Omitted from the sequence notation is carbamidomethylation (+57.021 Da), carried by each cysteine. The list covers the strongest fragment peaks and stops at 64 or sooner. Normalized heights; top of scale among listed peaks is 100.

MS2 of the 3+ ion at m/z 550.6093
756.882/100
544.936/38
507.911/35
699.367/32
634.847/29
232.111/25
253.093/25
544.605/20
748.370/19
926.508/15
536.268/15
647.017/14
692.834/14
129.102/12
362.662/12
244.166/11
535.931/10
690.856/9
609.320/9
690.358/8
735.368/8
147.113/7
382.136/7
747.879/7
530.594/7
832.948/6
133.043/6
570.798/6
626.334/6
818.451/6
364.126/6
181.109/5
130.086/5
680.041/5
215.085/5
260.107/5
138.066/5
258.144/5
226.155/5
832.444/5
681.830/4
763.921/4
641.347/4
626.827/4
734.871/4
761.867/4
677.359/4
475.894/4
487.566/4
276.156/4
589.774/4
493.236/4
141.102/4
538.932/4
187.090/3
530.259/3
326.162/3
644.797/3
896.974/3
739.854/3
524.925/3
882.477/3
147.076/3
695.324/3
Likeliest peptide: HDEWRPAERQTPK [0.99]
Calculated mass: 1648.8070 Da
Mass error: -0.6 ppm
Explained intensity: 58%
Bond coverage: 6 of 12
Organism: Trichoplusia ni
Order not shown by the fragments: W4-R5, P6-T11
Matched peaks: y1-H2O = 129.102, y1-NH3 = 130.086, y1 = 147.113, y2-H2O = 226.155, y2 = 244.166, b2 = 253.093, b5++ = 362.662, b3-H2O = 364.126, b3 = 382.136, p-H2O+++ = 544.605, p-NH3+++ = 544.936, y10-NH3++ = 626.334, y10++ = 634.847, b10-NH3++ = 644.797, y11-H2O++ = 690.358, y11-NH3++ = 690.856, b11-NH3++ = 695.324, y11++ = 699.367, y12-H2O++ = 747.879, y12-NH3++ = 748.370, y12++ = 756.882, y8 = 926.508

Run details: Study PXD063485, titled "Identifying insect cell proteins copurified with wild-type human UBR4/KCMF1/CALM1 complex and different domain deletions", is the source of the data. Species: Trichoplusia ni. Experimental condition: strain: High Five cells; material: purified recombinant human UBR4/KCMF1/CALM1 complex with copurified insect proteins; extract: HisTrap affinity and size-exclusion purification. Proteolysis was carried out with trypsin. Fragmentation was carried out by HCD, with Orbitrap Exploris 480 as the instrument.